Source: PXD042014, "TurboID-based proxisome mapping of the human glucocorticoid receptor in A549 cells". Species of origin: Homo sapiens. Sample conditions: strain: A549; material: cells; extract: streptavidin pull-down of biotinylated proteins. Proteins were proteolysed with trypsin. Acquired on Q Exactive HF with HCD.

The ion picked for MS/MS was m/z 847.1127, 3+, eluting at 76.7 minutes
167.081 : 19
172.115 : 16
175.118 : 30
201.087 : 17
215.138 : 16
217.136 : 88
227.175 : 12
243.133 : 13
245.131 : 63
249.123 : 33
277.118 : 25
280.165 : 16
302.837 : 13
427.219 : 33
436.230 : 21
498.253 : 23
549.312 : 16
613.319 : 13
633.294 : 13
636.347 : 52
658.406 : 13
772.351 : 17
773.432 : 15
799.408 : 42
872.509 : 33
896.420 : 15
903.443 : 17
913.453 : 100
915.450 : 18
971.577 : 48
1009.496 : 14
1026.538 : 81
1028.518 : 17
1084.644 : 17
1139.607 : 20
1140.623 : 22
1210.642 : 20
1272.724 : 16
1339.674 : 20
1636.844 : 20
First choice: MIITEDSLPSLEAILNYSIFNR (99%)
Intensity explained: 68% | Cleavages seen: 12 of 21
Explained peaks: [(175.118, "y1"), (201.087, "EA internal"), (215.138, "IT internal"), (217.136, "a2"), (227.175, "II internal"), (243.133, "LE internal"), (245.131, "b2"), (427.219, "PSLE internal"), (436.230, "y3"), (498.253, "PSLEA internal"), (549.312, "y4"), (636.347, "y5"), (772.351, "b7-H2O"), (799.408, "y6"), (896.420, "y7-NH3"), (903.443, "b8"), (913.453, "y7"), (1009.496, "y8-NH3"), (1026.538, "y8"), (1139.607, "y9"), (1210.642, "y10"), (1339.674, "y11"), (1636.844, "y14")]